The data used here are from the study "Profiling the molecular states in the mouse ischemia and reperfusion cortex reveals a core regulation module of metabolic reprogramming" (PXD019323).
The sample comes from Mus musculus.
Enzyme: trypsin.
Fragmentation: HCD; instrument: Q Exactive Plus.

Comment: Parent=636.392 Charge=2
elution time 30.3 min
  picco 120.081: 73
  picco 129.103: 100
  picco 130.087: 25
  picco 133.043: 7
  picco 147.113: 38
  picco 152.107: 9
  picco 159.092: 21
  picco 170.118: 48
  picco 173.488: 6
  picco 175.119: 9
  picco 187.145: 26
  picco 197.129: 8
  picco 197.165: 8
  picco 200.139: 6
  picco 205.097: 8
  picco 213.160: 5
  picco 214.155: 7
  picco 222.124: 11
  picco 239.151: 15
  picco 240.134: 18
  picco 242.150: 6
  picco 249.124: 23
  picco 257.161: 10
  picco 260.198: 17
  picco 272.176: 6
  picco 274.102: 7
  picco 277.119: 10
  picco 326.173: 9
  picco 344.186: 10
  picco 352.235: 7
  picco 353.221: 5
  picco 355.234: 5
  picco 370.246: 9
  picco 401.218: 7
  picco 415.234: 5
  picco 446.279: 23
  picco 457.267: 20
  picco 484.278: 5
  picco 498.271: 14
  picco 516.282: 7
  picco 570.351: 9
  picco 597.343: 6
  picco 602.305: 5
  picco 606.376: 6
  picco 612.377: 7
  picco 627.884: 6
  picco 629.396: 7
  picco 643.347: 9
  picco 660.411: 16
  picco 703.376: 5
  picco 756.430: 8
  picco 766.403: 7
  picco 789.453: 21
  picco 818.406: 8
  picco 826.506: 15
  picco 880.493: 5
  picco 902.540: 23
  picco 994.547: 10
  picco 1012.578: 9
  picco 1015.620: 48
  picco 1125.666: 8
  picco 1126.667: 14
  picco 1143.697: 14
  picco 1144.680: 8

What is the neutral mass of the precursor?
1270.769 Da, where the mass equals 2 times (m/z − 1.00728).

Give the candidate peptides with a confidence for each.
KQLLEK[hydroxyisobutyryl]WLK
Probability correct: 90%

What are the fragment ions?
129.10: y1-H2O; 130.09: y1-NH3; 147.11: y1; 159.09: imm. W; 239.15: b2-H2O; 240.13: b2-NH3; 257.16: b2; 260.20: y2; 352.24: b3-H2O; 353.22: b3-NH3; 355.23: int. QLL; 370.25: b3; 446.28: y3; 457.27: int. LEK[hydroxyisobutyryl]; 484.28: int. QLLE; 570.35: int. LLEK[hydroxyisobutyryl]; 612.38: b5; 627.88: prec-NH3 2+; 643.35: int. LEK[hydroxyisobutyryl]W; 660.41: y4; 789.45: y5; 826.51: b6; 902.54: y6; 1012.58: b7; 1015.62: y7; 1125.67: b8; 1126.67: y8-NH3; 1143.70: y8

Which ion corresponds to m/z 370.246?
It is b3 at m/z 370.246: the first 3 residues (KQL), charge 1+.

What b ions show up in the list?
b2, b3, b5, b6, b7 and b8.

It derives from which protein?
Clathrin heavy chain 1 (Cltc, Q68FD5), residues 445 to 453 (not unique: other genes encoding it, 1).

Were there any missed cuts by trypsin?
The chain stayed uncut after K1, which makes 1.